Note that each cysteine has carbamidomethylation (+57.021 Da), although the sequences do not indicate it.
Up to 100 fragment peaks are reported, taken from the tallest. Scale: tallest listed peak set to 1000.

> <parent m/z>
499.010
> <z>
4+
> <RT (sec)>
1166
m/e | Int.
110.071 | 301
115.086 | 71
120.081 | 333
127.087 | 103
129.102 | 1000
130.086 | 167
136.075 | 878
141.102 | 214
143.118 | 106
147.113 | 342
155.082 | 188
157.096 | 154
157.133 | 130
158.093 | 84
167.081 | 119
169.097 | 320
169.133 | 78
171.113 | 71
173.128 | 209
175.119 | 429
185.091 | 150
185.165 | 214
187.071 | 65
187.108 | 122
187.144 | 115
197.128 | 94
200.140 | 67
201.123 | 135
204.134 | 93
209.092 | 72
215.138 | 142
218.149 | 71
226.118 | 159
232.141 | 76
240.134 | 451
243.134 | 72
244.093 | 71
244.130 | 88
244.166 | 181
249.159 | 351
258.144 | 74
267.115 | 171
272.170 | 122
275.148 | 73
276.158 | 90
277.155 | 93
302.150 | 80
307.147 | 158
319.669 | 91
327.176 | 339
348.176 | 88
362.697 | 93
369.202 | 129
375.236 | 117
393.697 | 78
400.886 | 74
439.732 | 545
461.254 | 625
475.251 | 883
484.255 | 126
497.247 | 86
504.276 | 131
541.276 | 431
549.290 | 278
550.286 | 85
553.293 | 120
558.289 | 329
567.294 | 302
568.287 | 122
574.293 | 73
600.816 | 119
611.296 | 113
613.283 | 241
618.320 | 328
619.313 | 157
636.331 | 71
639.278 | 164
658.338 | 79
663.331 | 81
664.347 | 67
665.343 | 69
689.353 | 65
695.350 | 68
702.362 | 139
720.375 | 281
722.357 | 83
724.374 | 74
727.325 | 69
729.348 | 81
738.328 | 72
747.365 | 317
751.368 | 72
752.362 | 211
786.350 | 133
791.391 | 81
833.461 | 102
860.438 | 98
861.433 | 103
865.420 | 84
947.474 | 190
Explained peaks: b10++ at 475.251, b9++ at 439.732, y1 at 175.119, b6++ at 327.176, y10++ at 558.289, y5 at 618.320, y6 at 747.365, b12++ at 567.294, y10-H2O++ at 549.290, y8 at 947.474, int. PAG at 226.118, y4 at 504.276, y3 at 375.236, b9-NH3 at 861.433, y7 at 860.438, b7++ at 362.697, y4-NH3++ at 244.130, b15+++ at 497.247, y1-NH3 at 158.093, y6-H2O at 729.348, b7 at 724.374, b6-NH3 at 636.331, int. AGD at 244.093
Possible identities:
- RRPAGDAPGAPSLENETVR	high
Mods: none | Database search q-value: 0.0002 | Observed mass: 1992.011 Da | Stretches of unproven order: R1-D6, P8-G9, T17-V18

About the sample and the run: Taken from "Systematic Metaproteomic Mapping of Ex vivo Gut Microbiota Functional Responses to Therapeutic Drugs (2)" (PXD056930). Recorded for this sample: organism: human gut metagenome; material: feces (ex vivo cultured gut microbiota). Digestion of the proteins employed trypsin. The spectra come from Orbitrap Exploris 480, and fragmentation was by HCD.